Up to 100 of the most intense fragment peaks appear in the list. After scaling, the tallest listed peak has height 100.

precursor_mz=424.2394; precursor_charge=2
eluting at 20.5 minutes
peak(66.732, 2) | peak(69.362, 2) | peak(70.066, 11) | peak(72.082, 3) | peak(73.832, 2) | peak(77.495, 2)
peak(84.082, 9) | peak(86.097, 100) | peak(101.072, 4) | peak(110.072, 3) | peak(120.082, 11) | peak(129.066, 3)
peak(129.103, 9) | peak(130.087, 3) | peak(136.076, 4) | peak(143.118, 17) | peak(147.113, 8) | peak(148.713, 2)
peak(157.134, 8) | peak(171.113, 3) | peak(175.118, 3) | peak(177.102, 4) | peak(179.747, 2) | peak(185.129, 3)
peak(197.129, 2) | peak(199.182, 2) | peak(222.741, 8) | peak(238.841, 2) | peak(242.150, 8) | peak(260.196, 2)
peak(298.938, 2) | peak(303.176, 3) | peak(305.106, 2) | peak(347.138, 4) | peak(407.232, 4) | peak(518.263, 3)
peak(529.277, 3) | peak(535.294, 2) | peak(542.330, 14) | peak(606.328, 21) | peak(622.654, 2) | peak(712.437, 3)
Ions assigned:
- y1+ +K, 147.113
- y2+ +L, 260.196
- y3+ +M(+15.99), 407.232
- y4+ +Q, 535.294
- y5+ +A, 606.328
- b2+ +AG, 129.066
- b3+ +L, 242.150
- y1-H2O+, 129.103
- y1-NH3+, 130.087
- y4-NH3+, 518.263
- y5-CH4SO+, 542.330
- y7-CH4SO+, 712.437
- a2+, 101.072
- int GL-CO, 143.118
- int LA-CO, 157.134
- int GL, 171.113
- int LA, 185.129
- int AQM(+15.99), 347.138
- K-NH3 immonium, 84.082
- L/I immonium, 86.097
Proposed sequence: AGLAQM(+15.99)LK
Confidence: 99%
Calculated mass: 846.4633 Da | Mass error: +1.1 ppm | Matched intensity: 75% | Bonds covered: 6 of 7 | Organism: Sordaria macrospora | Precursor neutral mass: 846.464 Da | Order not shown by the fragments: A1-G2

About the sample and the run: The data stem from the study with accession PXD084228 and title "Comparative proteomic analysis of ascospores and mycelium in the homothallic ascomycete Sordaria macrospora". Species: Sordaria macrospora. Sample details: genotype: wild type; medium: SWG medium. The digestion used trypsin. The measurements used Q Exactive HF as the mass spectrometer and HCD for fragmentation.